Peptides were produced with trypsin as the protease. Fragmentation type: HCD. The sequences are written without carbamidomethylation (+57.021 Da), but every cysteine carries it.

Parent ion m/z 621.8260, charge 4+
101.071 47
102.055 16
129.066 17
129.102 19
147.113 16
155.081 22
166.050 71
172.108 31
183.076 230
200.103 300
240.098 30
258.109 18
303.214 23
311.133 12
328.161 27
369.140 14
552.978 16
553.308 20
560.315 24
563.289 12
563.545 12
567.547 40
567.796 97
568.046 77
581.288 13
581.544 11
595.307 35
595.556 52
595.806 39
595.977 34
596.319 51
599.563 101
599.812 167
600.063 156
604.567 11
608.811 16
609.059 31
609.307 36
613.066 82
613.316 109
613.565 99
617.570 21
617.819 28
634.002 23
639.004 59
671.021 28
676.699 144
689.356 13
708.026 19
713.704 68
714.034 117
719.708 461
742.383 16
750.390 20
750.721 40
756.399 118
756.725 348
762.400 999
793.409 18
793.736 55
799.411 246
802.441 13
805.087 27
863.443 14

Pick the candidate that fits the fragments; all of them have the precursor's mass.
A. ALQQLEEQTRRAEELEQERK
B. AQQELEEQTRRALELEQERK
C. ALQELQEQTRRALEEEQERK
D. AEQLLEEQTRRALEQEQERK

AQQELEEQTRRALELEQERK (B). Tally of matched b and y ions: 6 for A, 13 for B, 5 for C and 6 for D.

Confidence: high
Fragment matches:
- 147.11: y1
- 303.21: y2
- 560.32: y4
- 689.36: y5
- 802.44: y6
- 552.98: y13³⁺
- 639.00: y15³⁺
- 676.70: y16³⁺
- 719.71: y17³⁺
- 762.40: y18³⁺
- 805.09: y19³⁺
- 200.10: b2
- 328.16: b3
- 129.10: y1-H2O
- 183.08: b2-NH3
- 311.13: b3-NH3
- 172.11: a2
- 617.57: p-NH3⁴⁺
- 240.10: int QE-H2O
- 258.11: int QE
- 101.07: Imm-Q
- 102.06: Imm-E
- 553.31: y13³⁺+i
- 617.82: p-NH3⁴⁺+i